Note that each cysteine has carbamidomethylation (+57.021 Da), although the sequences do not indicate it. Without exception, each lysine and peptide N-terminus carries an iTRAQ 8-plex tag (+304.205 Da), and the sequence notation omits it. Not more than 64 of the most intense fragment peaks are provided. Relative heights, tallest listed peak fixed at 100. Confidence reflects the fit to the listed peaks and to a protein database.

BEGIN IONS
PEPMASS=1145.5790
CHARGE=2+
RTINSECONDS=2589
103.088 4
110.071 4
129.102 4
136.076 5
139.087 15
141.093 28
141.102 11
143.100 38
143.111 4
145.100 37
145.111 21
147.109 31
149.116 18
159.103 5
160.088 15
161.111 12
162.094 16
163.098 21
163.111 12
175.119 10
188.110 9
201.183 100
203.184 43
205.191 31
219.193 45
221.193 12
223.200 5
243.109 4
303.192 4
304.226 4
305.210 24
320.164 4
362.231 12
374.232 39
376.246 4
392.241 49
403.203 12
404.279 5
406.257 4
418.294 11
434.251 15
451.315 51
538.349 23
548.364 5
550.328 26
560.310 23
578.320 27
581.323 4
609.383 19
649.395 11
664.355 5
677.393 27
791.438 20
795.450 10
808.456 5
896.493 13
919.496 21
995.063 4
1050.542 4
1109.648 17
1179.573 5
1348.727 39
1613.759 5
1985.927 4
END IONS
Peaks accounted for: whole tag (305.210) | b1+ (392.241) | y1+ (451.315) | y2+ (538.349) | a2+ (550.328) | b2-H2O+ (560.310) | b2+ (578.320) | y3+ (609.383) | a3+ (649.395) | b3+ (677.393) | b4+ (791.438) | y5+ (795.450) | y6+ (896.493) | b5+ (919.496) | b6+ (1050.542) | b7+ (1179.573) | y12+ (1613.759)
Candidate: SWVNQMESQTGEASK
Confidence: 0.99
Molecular formula: C83[13C]14H156N26[15N]2O33S | Precursor error: -3.8 ppm | Share of listed intensity explained: 32% | Bond coverage: 12 of 14 | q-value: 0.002 | Precursor neutral mass: 2289.143 Da | Order taken from the database: S8-Q9, G11-E12

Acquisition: Organism(s): Homo sapiens. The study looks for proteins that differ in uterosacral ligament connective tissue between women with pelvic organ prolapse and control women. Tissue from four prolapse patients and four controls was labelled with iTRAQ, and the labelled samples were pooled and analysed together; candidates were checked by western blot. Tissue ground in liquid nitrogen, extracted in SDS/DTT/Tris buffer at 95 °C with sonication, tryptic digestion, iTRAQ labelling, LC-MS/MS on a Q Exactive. The sample: material: uterosacral ligament connective tissue. Proteolysis was carried out with trypsin. Acquisition was done on Q Exactive.